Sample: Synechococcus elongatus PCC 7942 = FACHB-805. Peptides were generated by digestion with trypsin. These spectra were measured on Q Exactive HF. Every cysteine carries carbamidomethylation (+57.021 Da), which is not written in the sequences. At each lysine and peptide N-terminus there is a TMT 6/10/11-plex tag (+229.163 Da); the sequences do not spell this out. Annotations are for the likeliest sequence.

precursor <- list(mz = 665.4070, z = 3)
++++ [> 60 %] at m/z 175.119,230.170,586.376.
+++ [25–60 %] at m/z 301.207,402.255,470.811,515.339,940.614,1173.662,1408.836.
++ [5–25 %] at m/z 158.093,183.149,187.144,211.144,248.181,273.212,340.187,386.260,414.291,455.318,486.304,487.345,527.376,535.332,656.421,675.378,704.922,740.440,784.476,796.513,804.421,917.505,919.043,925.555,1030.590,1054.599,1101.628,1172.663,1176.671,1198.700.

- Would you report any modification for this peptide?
  None to report.

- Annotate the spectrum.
  175.119 (y1) | 486.304 (y4) | 940.614 (y6) | 470.811 (y6 2+) | 535.332 (y7 2+) | 1198.700 (y8) | 1408.836 (y10) | 704.922 (y10 2+) | 740.440 (y11 2+) | 301.207 (b1) | 402.255 (b2) | 515.339 (b3) | 586.376 (b4) | 796.513 (b6) | 925.555 (b7) | 1054.599 (b8) | 158.093 (y1-NH3) | 273.212 (a1) | 487.345 (a3) | 183.149 (internal PI-CO) | 211.144 (internal PI) | 340.187 (internal PIE) | 455.318 (internal PK) | 230.170 (intact tag)

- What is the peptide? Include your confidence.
  ATLAPIEEPKPLTR
ID confidence: 99%

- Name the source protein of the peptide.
  Signal peptide peptidase A. Serine peptidase. MEROPS family S49 (Synpcc7942_1916, Q31LX3), residues 226 to 239.

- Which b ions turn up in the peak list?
  b1, b2, b3, b4, b6, b7 and b8.

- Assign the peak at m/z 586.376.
  What appears at m/z 586.376 is b4, namely the first 4 residues (ATLA), charge 1+.

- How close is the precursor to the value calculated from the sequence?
  The calculated m/z is 665.4065, so the error is +0.7 ppm.